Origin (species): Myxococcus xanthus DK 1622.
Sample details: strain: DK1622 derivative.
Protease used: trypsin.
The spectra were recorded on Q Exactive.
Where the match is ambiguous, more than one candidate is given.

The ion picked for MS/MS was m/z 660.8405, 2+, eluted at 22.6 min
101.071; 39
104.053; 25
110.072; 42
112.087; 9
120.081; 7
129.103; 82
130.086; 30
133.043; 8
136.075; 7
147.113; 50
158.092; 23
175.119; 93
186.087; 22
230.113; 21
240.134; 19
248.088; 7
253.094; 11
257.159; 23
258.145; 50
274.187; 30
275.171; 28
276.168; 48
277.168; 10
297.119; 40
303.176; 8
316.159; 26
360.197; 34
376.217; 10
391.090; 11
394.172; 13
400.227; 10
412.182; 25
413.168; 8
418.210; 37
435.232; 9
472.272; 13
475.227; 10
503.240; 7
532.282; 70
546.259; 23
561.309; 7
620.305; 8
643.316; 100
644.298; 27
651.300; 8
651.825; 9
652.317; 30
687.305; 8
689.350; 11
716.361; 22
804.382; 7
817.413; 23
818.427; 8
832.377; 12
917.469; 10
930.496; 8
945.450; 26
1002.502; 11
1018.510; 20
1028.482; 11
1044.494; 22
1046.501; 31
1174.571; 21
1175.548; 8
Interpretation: MNTRPMTLTQK [99%]
Monoisotopic mass: 1319.6690 Da; Error: -1.9 ppm; Matched intensity: 37%; Organism: Myxococcus xanthus
Peak identities: 147.113 = y1 +K, 275.171 = y2 +Q, 376.217 = y3 +T, 503.240 = b4, 832.377 = b7 +PMT, 945.450 = b8 +L, 1046.501 = b9 +T, 1174.571 = b10 +Q, 129.103 = y1-H2O, 130.086 = y1-NH3, 257.159 = y2-H2O, 258.145 = y2-NH3, 472.272 = y4-NH3, 1028.482 = b9-H2O, 804.382 = a7, 917.469 = a8, 1018.510 = a9, 651.825 = precursor-H2O^2, 652.317 = precursor-NH3^2, 101.071 = imm Q, 104.053 = imm M, 112.087 = imm R-NH3